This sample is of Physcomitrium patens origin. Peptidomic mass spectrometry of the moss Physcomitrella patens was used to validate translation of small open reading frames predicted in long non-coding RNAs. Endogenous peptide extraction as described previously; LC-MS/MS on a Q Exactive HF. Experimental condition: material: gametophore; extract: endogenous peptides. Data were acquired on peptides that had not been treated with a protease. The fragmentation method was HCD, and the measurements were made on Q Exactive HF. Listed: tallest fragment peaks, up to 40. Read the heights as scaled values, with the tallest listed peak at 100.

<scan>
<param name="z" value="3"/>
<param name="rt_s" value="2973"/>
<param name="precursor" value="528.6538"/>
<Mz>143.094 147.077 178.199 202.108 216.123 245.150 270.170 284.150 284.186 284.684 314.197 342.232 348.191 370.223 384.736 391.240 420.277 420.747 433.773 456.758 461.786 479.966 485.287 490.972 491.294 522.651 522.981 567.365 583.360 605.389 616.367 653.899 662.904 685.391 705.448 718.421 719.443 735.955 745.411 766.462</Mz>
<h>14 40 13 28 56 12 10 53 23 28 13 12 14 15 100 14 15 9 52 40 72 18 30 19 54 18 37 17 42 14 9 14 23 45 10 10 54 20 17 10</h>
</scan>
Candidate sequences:
  [Acetyl]-ASKRILKELKDLQ [99%]
Modified residues: acetylation on the N-terminus; Formula: C70H126N20O21; Theoretical neutral mass: 1582.9406 Da; Precursor error: -0.7 ppm; Intensity explained: 28%; Bonds covered: 7 of 12; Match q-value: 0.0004; Measured neutral mass: 1582.940 Da; Order not fixed by the main ion series: S2-R4, I5-K7, L9-K10
Annotation: 147.08: y1 | 616.37: y5 | 745.41: y6 | 735.96: y12++ | 490.97: y12+++ | 485.29: b4 | 420.28: b7++ | 605.39: b10++ | 662.90: b11++ | 719.44: b12++ | 653.90: b11-H2O++ | 522.65: prec-H2O+++ | 522.98: prec-NH3+++